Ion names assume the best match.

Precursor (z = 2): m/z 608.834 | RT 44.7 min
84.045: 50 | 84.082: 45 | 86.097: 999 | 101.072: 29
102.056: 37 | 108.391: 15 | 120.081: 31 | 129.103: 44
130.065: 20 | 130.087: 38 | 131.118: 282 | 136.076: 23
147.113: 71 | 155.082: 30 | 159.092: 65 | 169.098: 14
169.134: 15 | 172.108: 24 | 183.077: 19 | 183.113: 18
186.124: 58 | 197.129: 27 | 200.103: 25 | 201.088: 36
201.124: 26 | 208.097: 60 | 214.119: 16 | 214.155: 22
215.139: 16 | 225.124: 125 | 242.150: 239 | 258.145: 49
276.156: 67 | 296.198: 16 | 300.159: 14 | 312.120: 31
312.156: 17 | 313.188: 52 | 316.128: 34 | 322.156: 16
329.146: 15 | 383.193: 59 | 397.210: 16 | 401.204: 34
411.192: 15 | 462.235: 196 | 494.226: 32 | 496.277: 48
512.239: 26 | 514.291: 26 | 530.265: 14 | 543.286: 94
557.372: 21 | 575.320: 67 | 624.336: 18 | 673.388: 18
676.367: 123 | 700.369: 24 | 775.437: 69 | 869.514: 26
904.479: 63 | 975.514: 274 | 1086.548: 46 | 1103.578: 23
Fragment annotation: y1 +K (147.113) | y2 +E (276.156) | y3 +W (462.235) | y4 +L (575.320) | y5 +T (676.367) | y6 +V (775.437) | y7 +E (904.479) | y8 +A (975.514) | y9 +Q (1103.578) | b2 +IQ (242.150) | b3 +A (313.188) | y1-18 (129.103) | y1-17 (130.087) | y2-18 (258.145) | y9-17 (1086.548) | y9-18^2 (543.286) | b2-17 (225.124) | b6-18 (624.336) | a2 (214.155) | internal-QA-28 (172.108) | internal-AE-18 (183.077) | internal-VT-18 (183.113) | internal-TL-18 (197.129) | internal-QA (200.103) | internal-AE (201.088) | internal-VT (201.124) | internal-TL (215.139) | internal-WE (316.128) | internal-QAE (329.146) | internal-AEVT (401.204) | internal-TLWE (530.265) | immonium E-18 (84.045) | immonium K-17 (84.082) | immonium L/I (86.097) | immonium Q (101.072) | immonium E (102.056) | immonium W (159.092)
ID: IQAEVTLWEK (0.99)
Calculated mass: 1215.6499 Da; Share of listed intensity explained: 77%; Bond coverage: 9 of 9; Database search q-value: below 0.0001; Residues whose order the peaks leave open: none

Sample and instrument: The peptides come from proteins digested with trypsin. Fragmentation mode: HCD.